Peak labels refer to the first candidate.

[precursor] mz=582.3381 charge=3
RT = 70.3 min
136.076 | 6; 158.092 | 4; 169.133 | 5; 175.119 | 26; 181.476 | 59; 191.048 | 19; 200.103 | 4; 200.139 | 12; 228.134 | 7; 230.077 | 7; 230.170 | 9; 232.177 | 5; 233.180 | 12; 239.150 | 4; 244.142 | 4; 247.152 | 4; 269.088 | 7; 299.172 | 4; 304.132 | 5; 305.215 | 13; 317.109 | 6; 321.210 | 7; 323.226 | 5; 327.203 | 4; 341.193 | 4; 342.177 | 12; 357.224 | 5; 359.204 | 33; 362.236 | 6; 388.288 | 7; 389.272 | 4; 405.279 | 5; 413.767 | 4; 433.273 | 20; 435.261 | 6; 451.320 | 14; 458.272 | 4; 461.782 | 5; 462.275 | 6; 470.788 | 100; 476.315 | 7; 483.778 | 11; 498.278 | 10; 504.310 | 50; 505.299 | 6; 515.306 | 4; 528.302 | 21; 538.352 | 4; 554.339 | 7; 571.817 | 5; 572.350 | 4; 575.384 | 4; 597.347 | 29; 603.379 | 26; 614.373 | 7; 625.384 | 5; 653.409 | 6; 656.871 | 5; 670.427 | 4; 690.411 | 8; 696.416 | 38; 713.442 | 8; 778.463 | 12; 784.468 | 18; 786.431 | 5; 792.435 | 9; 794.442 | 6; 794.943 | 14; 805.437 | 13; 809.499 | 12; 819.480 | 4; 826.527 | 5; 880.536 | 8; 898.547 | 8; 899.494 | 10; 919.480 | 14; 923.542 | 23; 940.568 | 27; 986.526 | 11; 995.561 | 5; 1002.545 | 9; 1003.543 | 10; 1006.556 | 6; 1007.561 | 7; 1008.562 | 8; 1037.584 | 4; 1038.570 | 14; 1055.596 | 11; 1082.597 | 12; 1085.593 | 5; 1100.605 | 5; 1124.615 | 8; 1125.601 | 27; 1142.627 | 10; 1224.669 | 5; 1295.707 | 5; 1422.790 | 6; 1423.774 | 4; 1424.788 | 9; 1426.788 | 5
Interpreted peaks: y1 = 175.12; y3 = 359.20; y4 = 515.31; y5 = 614.37; y6 = 713.44; y6 2+ = 357.22; y7 = 826.53; y7 2+ = 413.77; y8 = 940.57; y8 2+ = 470.79; y9 = 1055.60; y9 2+ = 528.30; y10 = 1142.63; y10 2+ = 571.82; y12 2+ = 656.87; b1 = 362.24; b2 = 433.27; b3 = 504.31; b4 = 603.38; b5 = 690.41; b6 = 805.44; b7 = 919.48; y1-NH3 = 158.09; y2-H2O = 244.14; y3-H2O = 341.19; y3-NH3 = 342.18; y4-NH3 = 498.28; y5-NH3 = 597.35; y6-NH3 = 696.42; y7-NH3 = 809.50; y8-NH3 = 923.54; y8-H2O 2+ = 461.78; y8-NH3 2+ = 462.28; y9-H2O = 1037.58; y9-NH3 = 1038.57; y10-H2O = 1124.62; y10-NH3 = 1125.60; y11-NH3 = 1224.67; y12-NH3 = 1295.71; a2 = 405.28; a3 = 476.32; a4 = 575.38; int NI-CO = 200.14; int NI = 228.13; int N(deam)N = 230.08; int SN(deam)N = 317.11; int NIV = 327.20; intact tag = 305.22
What it could be:
  (tmtpro)-GAAVSN(deam)NIVVRPSR, probability 99%
Calculated monoisotopic mass: 1743.9916 Da | Precursor mass error: +0.5 ppm | Explained intensity: 61% | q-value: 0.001

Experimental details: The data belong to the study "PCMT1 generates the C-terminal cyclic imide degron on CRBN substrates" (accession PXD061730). Organisms in this study: Homo sapiens and Mus musculus. Conditions of this sample: run type: fraction series; material: hippocampus; tmt channels: wild type and Crbn knockout mice (4 each); fraction: 7. Digestion was done with trypsin. How were the spectra acquired? On Orbitrap Eclipse, using HCD.